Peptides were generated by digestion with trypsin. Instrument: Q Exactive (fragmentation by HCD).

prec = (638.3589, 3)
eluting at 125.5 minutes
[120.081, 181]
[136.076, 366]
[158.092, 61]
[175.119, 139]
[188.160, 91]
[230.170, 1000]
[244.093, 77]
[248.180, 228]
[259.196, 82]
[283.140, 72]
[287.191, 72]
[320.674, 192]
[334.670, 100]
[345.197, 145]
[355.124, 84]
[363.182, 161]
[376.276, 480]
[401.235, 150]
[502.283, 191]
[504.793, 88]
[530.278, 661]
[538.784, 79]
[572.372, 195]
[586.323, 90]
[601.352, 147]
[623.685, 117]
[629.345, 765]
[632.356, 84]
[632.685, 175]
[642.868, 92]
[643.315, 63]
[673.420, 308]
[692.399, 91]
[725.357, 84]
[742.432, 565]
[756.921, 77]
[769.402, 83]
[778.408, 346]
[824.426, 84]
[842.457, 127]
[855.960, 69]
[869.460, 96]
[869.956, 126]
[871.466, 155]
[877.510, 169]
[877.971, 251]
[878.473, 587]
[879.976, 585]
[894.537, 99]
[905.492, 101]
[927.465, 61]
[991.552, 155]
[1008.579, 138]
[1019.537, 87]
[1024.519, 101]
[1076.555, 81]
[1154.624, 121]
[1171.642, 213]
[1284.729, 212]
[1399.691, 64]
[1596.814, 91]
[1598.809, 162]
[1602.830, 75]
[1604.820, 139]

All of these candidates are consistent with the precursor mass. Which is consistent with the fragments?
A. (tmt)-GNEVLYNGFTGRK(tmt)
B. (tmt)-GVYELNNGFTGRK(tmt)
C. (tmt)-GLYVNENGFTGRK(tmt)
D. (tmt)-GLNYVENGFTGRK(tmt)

Candidate A. Ion matches (b and y): 19 for A, 9 for B, 9 for C and 9 for D.

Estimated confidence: 0.99
Assignments: 120.08 = imm F, 136.08 = imm Y, 230.17 = cleaved tag, 244.09 = int(NE), 259.20 = a(1), 287.19 = b(1), 376.28 = y(1), 401.24 = b(2), 502.28 = a(3), 504.79 = y(7)²⁺, 530.28 = b(3), 572.37 = y(3)-NH3, 586.32 = y(8)²⁺, 601.35 = a(4), 629.35 = b(4), 632.36 = parent-H2O³⁺, 632.69 = parent-NH3³⁺, 642.87 = y(9)²⁺, 673.42 = y(4)-NH3, 692.40 = y(10)²⁺, 742.43 = b(5), 756.92 = y(11)²⁺, 769.40 = b(12)²⁺, 877.51 = y(6)-NH3, 894.54 = y(6), 905.49 = b(6), 991.55 = y(7)-NH3, 1008.58 = y(7), 1019.54 = b(7), 1076.56 = b(8), 1154.62 = y(8)-NH3, 1171.64 = y(8), 1284.73 = y(9)